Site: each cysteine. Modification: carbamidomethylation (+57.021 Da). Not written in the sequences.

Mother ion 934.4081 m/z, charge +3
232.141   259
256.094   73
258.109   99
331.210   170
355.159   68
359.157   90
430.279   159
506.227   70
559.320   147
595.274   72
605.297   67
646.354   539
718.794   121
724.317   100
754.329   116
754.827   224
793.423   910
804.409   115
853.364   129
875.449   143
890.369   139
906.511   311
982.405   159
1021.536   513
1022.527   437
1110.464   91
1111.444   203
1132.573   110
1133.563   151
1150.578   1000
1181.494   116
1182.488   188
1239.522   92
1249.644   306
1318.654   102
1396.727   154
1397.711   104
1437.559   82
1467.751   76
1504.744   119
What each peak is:
  232.14 y(2) +GR
  331.21 y(3) +V
  430.28 y(4) +V
  559.32 y(5) +E
  646.35 y(6) +S
  793.42 y(7) +F
  906.51 y(8) +I
  1021.54 y(9) +D
  1150.58 y(10) +E
  1249.64 y(11) +V
  355.16 b(3) +QPE
  1132.57 y(10)-H2O
  1504.74 y(14)-H3PO4
  595.27 b(5)-NH3
  724.32 b(6)-NH3
  853.36 b(7)-NH3
  982.41 b(8)-NH3
  1110.46 b(9)-H2O
  1111.44 b(9)-NH3
  1181.49 b(10)-H2O
  1182.49 b(10)-NH3
  258.11 EAG internal
Assignment: QPEKEEEEEAGES(ph)VEDIFSEVVGR
Probability correct: 99%
Competing matches: nothing close
Molecular formula: C114H178N29O51P
Mass error: +2.2 ppm
Cleavages seen: 11 of 23
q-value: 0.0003
Source protein: ATP-dependent RNA helicase DDX54 (DDX54, Q8TDD1)
Location: 632-655
Species: Homo sapiens
Observed mass: 2800.202 Da

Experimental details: The sample originates from Homo sapiens. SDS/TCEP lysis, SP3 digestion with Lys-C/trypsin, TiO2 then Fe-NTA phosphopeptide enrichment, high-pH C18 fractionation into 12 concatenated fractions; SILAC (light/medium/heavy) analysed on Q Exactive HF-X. Recorded for this sample: strain: Jurkat (CD22BBz CAR clone) co-incubated with NALM6; material: cells; time: 15 min co-incubation; extract: phosphopeptides (TiO2 and Fe-NTA enrichment); fraction: high pH fraction 6. Enzyme: trypsin. Spectra were recorded on Q Exactive HF-X using HCD fragmentation.